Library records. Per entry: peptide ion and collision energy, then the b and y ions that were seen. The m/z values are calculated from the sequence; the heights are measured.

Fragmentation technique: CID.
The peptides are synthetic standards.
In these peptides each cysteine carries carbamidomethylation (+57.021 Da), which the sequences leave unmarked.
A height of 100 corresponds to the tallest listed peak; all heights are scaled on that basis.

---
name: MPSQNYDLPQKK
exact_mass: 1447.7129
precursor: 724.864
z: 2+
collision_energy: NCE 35
mzs: [275.208,316.133,403.266,444.191,446.250,500.319,503.272,558.234,567.301,610.817,613.403,659.344,728.430,836.324,891.493,949.408,1005.536,1046.461,1133.595,1174.520,1220.627,1302.615,1317.680]
intensities: [11,5,2,8,2,83,11,12,13,71,100,58,4,82,18,31,37,2,8,17,25,16,5]
ion: ["y2","b3","y3","b4","y7^2","y4","y8^2","b5","y9^2","y10^2","y5","y11^2","y6","b7","y7","b8","y8","b9","y9","b10","y10","b11","y11"]

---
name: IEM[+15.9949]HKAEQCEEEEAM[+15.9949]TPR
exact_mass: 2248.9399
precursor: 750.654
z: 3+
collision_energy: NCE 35
mzs: [243.134,264.118,272.172,296.150,328.165,363.684,373.219,390.169,425.192,428.205,489.713,492.234,520.255,527.228,572.250,591.292,634.250,636.771,655.323,698.279,701.292,720.334,726.360,762.801,765.814,798.319,830.335,849.377,855.403,862.367,865.853,930.896,978.420,983.461,989.895,1004.414,1038.421,1068.935,1107.462,1143.492,1267.493,1272.535,1395.552,1401.577,1524.594,1530.620,1595.631]
intensities: [5,1,18,1,1,2,27,6,1,3,2,12,37,26,25,83,20,65,19,16,100,92,11,1,47,19,92,94,27,37,51,58,71,20,29,51,3,3,30,4,12,4,2,2,1,1,1]
ion: ["b2","b4^2","y2","y5^2","b5^2","b6^2","y3","b3","y7^2","b7^2","y8^2","b8^2","y4","b4","b9^2","y5","y10^2","b10^2","b5","y11^2","b11^2","y6","b6","y12^2","b12^2","y13^2","b13^2","y7","b7","y14^2","b14^2","y15^2","y8","b8","b16^2","y16^2","b17^2","y17^2","y9","b9","y10","b10","y11","b11","y12","b12","y13"]

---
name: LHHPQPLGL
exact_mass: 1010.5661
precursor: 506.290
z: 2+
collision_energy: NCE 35
mzs: [189.123,243.135,251.150,302.207,307.164,355.690,381.219,388.209,399.260,412.232,440.743,449.748,485.262,527.319,613.320,624.372,710.373,761.430,823.457,880.479,898.489]
intensities: [6,3,9,2,2,10,3,30,81,100,82,40,3,1,72,27,4,9,16,7,2]
ion: ["y2","b4^2","b2","y3","b5^2","b6^2","y7^2","b3","y4","b7^2","b8^2","y8^2","b4","y5","b5","y6","b6","y7","b7","b8","y8"]

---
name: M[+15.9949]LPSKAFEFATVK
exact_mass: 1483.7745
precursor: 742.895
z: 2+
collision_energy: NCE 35
mzs: [246.181,261.127,322.675,347.229,358.180,418.266,421.226,445.212,460.731,520.792,534.265,564.308,565.334,573.307,612.835,620.308,644.344,669.377,669.842,694.377,791.412,841.445,912.483,920.455,1040.578,1067.523,1127.609,1138.560,1224.662,1239.608,1337.746,1338.676]
intensities: [3,8,1,13,1,5,1,2,1,4,3,3,16,3,100,3,9,4,4,9,2,14,24,11,6,2,6,3,54,4,1,4]
ion: ["y2","b2","b6^2","y3","b3","y4","y7^2","b4","b8^2","y9^2","b9^2","y10^2","y5","b5","y11^2","b11^2","b6","y12^2","b12^2","y6","b7","y7","y8","b8","y9","b9","y10","b10","y11","b11","y12","b12"]

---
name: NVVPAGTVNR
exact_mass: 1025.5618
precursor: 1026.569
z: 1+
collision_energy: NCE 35
mzs: [313.187,388.230,410.240,481.277,489.278,546.299,617.337,714.389,738.414,813.458,912.526]
intensities: [3,10,9,7,19,42,10,100,35,47,13]
ion: ["b3","y3","b4","b5","y4","y5","y6","y7","b8","y8","y9"]

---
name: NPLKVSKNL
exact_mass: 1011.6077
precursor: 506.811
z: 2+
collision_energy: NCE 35
mzs: [212.103,227.145,231.140,246.145,320.195,325.187,344.721,374.240,384.242,401.263,441.264,449.790,453.282,461.272,552.350,560.340,639.382,688.435,767.477,801.519,881.520,898.572]
intensities: [14,1,12,15,1,22,2,11,16,19,66,100,11,19,15,32,12,33,27,8,2,1]
ion: ["b2","b4^2","y4^2","y2","b6^2","b3","y6^2","y3","b7^2","y7^2","b8^2","y8^2","b4","y4","b5","y5","b6","y6","b7","y7","b8","y8"]

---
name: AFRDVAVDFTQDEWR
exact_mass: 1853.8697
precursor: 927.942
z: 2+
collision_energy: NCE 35
mzs: [361.198,375.214,490.241,491.225,511.259,561.783,589.309,598.273,605.268,633.791,660.346,683.325,733.326,747.847,759.415,818.889,834.374,840.886,874.442,892.424,981.442,1021.510,1096.469,1122.558,1195.538,1250.616,1266.575,1365.643,1480.670,1494.686,1680.765]
intensities: [18,2,28,6,1,1,4,1,3,1,4,1,3,1,8,3,5,3,100,9,75,4,10,2,6,5,9,47,6,19,4]
ion: ["y2","b3","y3","y7^2","b9^2","b10^2","b5","y9^2","y4","y10^2","b6","y11^2","y5","b13^2","b7","y13^2","y6","b14^2","b8","y14^2","y7","b9","y8","b10","y9","b11","y10","y11","y12","b13","b14"]

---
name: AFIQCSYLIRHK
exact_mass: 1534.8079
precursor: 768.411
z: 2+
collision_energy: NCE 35
mzs: [219.113,284.172,332.197,415.256,440.273,460.255,553.357,602.816,620.286,626.829,659.358,666.441,695.358,707.318,732.893,829.504,870.381,916.536,983.466,1076.567,1096.550,1204.625,1252.651,1317.710,1389.710]
intensities: [6,14,11,6,87,12,71,40,26,24,89,58,58,13,44,25,24,44,28,100,30,38,90,17,28]
ion: ["b2","y2","b3","y6^2","y3","b4","y4","y9^2","b5","b10^2","y10^2","y5","b11^2","b6","y11^2","y6","b7","y7","b8","y8","b9","y9","b10","y10","b11"]

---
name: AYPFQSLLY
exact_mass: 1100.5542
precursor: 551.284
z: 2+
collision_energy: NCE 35
mzs: [182.081,235.108,295.165,332.160,408.249,479.229,495.281,607.287,623.340,694.320,770.408,807.404,867.461,920.488,1030.524]
intensities: [38,6,28,1,11,11,73,68,14,16,2,36,17,100,1]
ion: ["y1","b2","y2","b3","y3","b4","y4","b5","y5","b6","y6","b7","y7","b8","y8"]

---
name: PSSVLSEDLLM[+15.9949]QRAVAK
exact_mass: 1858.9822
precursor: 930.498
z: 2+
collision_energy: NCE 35
mzs: [272.124,317.218,371.193,388.255,484.277,523.313,544.357,571.309,645.348,672.415,688.864,700.351,736.874,772.393,794.940,815.378,819.451,821.927,857.446,881.972,1041.546,1045.619,1160.646,1188.582,1289.688,1316.640,1376.720,1472.741,1489.804,1543.778,1642.847,1675.905]
intensities: [1,2,10,20,25,6,17,8,1,30,7,13,13,43,9,78,36,22,50,8,21,100,43,6,17,6,56,12,16,5,21,2]
ion: ["b3","y3","b4","y4","b5","y9^2","y5","b6","y11^2","y6","y12^2","b7","b13^2","b14^2","y14^2","b8","y7","b15^2","b16^2","y16^2","b10","y9","y10","b11","y11","b12","y12","b13","y13","b14","b15","y15"]

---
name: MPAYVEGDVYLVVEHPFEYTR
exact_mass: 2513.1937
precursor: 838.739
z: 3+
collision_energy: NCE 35
mzs: [276.167,300.138,358.174,406.701,439.230,463.201,475.230,562.269,568.273,589.285,691.312,695.362,715.341,748.333,812.394,826.428,851.911,863.360,883.941,900.437,912.452,949.453,962.429,1026.507,1038.493,1078.495,1108.039,1120.024,1125.492,1143.557,1170.548,1177.564,1238.576,1276.632,1337.645,1389.716,1436.713,1552.779,1565.756,1823.896]
intensities: [1,10,1,3,5,7,6,13,2,6,10,4,6,3,33,13,4,3,9,5,52,27,6,100,8,13,57,5,11,49,2,11,7,10,6,2,2,1,1,1]
ion: ["y2","b3","y5^2","y6^2","y3","b4","y7^2","b5","y4","y9^2","b6","y11^2","y5","b7","y6","y13^2","b15^2","b8","y14^2","b16^2","y15^2","y7","b9","y17^2","b18^2","y8","y18^2","b19^2","b10","y19^2","b20^2","y9","b11","y10","b12","y11","b13","y12","b14","y15"]

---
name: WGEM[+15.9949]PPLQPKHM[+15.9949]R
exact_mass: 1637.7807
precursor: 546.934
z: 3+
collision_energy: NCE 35
mzs: [175.119,230.110,244.108,294.158,322.154,342.684,373.151,406.713,459.213,463.255,511.782,520.186,560.308,587.308,617.239,633.826,659.324,684.361,698.347,714.292,726.858,812.420,827.376,925.504,955.434,1022.556,1052.487,1119.609,1180.582]
intensities: [1,1,6,1,1,5,7,1,4,2,9,71,100,1,1,27,1,6,7,3,32,1,1,1,1,1,1,1,1]
ion: ["y1","y3^2","b2","y4^2","y2","y5^2","b3","y6^2","y3","y7^2","y8^2","b4","y9^2","y4","b5","y10^2","b11^2","y5","y11^2","b6","y12^2","y6","b7","y7","b8","y8","b9","y9","b10"]